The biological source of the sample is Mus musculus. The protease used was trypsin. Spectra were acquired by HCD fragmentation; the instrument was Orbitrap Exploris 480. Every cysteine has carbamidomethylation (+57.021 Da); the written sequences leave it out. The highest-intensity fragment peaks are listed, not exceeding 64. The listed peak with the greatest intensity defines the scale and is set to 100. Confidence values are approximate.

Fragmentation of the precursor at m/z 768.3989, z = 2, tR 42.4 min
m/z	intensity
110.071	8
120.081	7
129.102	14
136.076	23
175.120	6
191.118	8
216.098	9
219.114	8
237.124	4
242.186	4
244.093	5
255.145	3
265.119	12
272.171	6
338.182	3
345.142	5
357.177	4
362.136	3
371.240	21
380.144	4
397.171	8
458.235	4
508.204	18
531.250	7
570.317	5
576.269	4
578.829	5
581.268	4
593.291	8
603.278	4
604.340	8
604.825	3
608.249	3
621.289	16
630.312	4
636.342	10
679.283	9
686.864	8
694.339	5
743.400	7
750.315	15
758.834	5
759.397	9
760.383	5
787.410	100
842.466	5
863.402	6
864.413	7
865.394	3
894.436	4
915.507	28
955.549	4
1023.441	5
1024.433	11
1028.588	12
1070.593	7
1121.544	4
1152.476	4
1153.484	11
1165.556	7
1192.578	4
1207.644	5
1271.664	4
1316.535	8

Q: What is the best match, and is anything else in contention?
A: YTDQLKPFGDVPR
How sure: 99%

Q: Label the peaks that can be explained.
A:
787.410  y7
915.507  y8
136.076  Imm-Y
371.240  y3
508.204  b4
621.289  b5
265.119  b2
1028.588  y9
636.342  y11(2+)
216.098  internal DQ-CO
759.397  parent-H2O(2+)
593.291  a5
686.864  y12(2+)
120.081  Imm-F
1165.556  b10
175.120  y1
272.171  y2
244.093  internal DQ
345.142  internal TDQ
570.317  y10-NH3(2+)
578.829  y10(2+)
603.278  b5-H2O
1271.664  y11
242.186  internal LK
357.177  internal DQL
237.124  a2
380.144  b3
255.145  y2-NH3
362.136  b3-H2O
Another precursor seems to contribute: AFYECLAACEGSR, 2+, precursor 767.32. Ions: b2 219.114, y5 608.249, y6 679.283, y7 750.315, y8 863.402, y9 1023.441, y10 1152.476